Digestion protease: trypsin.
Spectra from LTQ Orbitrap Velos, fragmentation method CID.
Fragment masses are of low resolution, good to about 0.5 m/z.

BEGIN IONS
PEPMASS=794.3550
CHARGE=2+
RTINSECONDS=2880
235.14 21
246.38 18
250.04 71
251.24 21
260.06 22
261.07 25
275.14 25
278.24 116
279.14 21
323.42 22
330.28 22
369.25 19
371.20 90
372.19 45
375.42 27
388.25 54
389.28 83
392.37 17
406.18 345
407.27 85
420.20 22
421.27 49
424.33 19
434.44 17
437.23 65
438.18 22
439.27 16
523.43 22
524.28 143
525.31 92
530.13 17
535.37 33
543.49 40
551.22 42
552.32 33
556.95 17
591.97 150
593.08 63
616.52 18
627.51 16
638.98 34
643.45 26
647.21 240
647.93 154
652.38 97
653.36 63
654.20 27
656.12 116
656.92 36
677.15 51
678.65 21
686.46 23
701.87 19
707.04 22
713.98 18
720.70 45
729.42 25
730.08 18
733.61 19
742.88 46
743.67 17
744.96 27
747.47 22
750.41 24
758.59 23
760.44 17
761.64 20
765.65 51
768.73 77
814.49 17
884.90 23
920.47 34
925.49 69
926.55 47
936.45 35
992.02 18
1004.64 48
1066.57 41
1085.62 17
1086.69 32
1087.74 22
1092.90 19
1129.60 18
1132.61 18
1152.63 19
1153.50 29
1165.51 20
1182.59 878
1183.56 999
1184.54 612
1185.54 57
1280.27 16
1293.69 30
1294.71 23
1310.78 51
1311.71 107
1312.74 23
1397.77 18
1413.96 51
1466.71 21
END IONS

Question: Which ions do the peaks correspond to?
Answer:
ion	m/z
y9	1182.59
b3	406.18
y9^2	591.97
y4	524.28
b2	278.24
y10^2	656.12
y5	652.38
b3 M+1	407.27
b3-17	389.28
y7	925.49
y3	437.23
b3-18	388.25
y7 M+1	926.55
b7	936.45
y10-17	1293.69
b2-17	261.07
y10-17 M+1	1294.71
y3-17	420.20
y6-18	747.47
b2-18	260.06
y3 M+1	438.18

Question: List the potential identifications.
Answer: NYQPC(cam)C(cam)LQSYVR (prob. 0.99)

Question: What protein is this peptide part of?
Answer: Defensin beta 119 (LOC100157086, A0A8D1IYV5), residues 50 to 61.

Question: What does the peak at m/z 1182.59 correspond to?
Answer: Ion: y9. m/z: 1182.59. Corresponds to the last 9 residues (PCCLQSYVR), charge 1+.